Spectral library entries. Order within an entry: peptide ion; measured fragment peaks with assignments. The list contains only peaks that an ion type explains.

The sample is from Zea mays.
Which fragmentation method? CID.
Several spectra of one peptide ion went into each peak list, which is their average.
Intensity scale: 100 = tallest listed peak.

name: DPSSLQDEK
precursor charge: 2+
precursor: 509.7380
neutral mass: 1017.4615
    213.083 Th / 4 <b2+>
    244.089 Th / 2 <int. QD>
    258.140 Th / 7 <y2-H2O+>
    276.150 Th / 10 <y2+>
    282.103 Th / 5 <b3-H2O+>
    300.113 Th / 6 <b3+>
    357.170 Th / 3 <int. LQD>
    369.134 Th / 8 <b4-H2O+>
    387.145 Th / 3 <b4+>
    391.175 Th / 17 <y3+>
    443.212 Th / 3 <y8-H2O++>
    444.202 Th / 3 <int. SLQD>
    452.217 Th / 25 <y8++>
    482.216 Th / 5 <b5-H2O+>
    500.227 Th / 4 <b5+>
    501.222 Th / 10 <y4-H2O+>
    502.206 Th / 16 <y4-NH3+>
    519.232 Th / 27 <y4+>
    628.284 Th / 10 <b6+>
    632.315 Th / 33 <y5+>
    701.336 Th / 5 <y6-H2O+>
    702.327 Th / 4 <y6-H2O+ 13C>
    719.346 Th / 58 <y6+>
    743.312 Th / 6 <b7+>
    788.367 Th / 14 <y7-H2O+>
    806.377 Th / 100 <y7+>
    903.427 Th / 6 <y8+>
Confidence: very strong

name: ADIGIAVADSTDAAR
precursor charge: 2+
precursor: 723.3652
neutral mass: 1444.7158
    317.188 Th / 9 <y3+>
    357.169 Th / 27 <b4+>
    452.246 Th / 5 <b5-H2O+>
    523.279 Th / 6 <b6-H2O+>
    620.291 Th / 25 <y6+>
    711.396 Th / 6 <b8+>
    714.347 Th / 9 <precursor-H2O++>
    735.317 Th / 34 <y7+>
    806.352 Th / 97 <y8+>
    905.418 Th / 62 <y9+>
    976.457 Th / 100 <y10+>
    1089.544 Th / 17 <y11+>
    1146.561 Th / 31 <y12+>
    1259.641 Th / 4 <y13+>
Confidence: very strong